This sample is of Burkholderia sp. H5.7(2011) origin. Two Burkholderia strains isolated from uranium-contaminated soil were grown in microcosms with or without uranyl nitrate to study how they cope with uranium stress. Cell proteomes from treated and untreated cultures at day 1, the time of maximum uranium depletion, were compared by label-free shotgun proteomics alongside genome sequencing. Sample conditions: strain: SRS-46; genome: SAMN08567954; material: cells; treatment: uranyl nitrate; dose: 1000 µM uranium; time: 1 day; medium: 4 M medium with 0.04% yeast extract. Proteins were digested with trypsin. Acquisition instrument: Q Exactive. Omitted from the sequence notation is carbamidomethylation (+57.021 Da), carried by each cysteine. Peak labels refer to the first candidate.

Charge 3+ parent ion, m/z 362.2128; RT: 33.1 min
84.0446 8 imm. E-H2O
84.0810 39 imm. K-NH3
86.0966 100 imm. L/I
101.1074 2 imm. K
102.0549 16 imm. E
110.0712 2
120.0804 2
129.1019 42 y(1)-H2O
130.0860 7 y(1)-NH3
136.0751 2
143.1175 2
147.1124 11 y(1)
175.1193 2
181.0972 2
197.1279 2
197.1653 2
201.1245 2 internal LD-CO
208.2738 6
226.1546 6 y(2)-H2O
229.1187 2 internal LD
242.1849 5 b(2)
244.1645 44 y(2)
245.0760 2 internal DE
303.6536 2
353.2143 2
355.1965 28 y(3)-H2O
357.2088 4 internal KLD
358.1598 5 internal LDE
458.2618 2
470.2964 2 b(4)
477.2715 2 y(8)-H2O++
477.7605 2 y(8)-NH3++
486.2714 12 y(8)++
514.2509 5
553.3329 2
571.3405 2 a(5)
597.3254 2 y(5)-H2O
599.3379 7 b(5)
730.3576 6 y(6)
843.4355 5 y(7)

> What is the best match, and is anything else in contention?
IKLDEIEPK (very strong, 99%)

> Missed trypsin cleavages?
Yes: after K2 (1 in all).

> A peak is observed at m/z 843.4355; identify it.
Peak at m/z 843.4355, assigned y(7): the last 7 residues (LDEIEPK), charge 1+.